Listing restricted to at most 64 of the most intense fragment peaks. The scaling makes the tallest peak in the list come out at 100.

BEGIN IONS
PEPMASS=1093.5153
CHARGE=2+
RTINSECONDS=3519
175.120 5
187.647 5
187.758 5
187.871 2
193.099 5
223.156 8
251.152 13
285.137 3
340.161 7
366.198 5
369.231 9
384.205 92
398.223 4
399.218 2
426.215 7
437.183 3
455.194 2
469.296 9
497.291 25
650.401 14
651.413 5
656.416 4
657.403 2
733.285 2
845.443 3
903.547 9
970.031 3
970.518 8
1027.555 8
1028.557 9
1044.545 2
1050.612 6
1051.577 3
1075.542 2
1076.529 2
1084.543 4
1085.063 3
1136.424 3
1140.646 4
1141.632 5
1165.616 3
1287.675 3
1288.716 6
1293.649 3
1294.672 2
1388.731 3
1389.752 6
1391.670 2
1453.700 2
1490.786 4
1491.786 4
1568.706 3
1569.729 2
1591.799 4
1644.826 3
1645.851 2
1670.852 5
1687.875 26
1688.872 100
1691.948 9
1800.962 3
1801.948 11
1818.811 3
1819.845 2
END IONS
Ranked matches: {"[+57.0215]-YFSYDC[+57.0215]GADFPGVPLAPPR": "40%", "other": "60%"}
Measured neutral mass: 2185.016 Da
Fragment matches: 175.12 y1, 193.10 a1, 340.16 a2, 369.23 y3, 437.18 b3-18, 455.19 b3, 650.40 y6, 733.29 b5, 903.55 y9, 1050.61 y10, 1165.62 y11

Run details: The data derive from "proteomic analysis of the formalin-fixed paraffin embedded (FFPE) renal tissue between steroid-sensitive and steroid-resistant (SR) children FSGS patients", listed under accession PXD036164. Species sampled: Homo sapiens. Sample conditions: material: kidney biopsy, formalin-fixed paraffin-embedded; clinical group: focal segmental glomerulosclerosis (children). Protease: trypsin. Fragmentation was carried out by HCD, with Q Exactive HF as the instrument.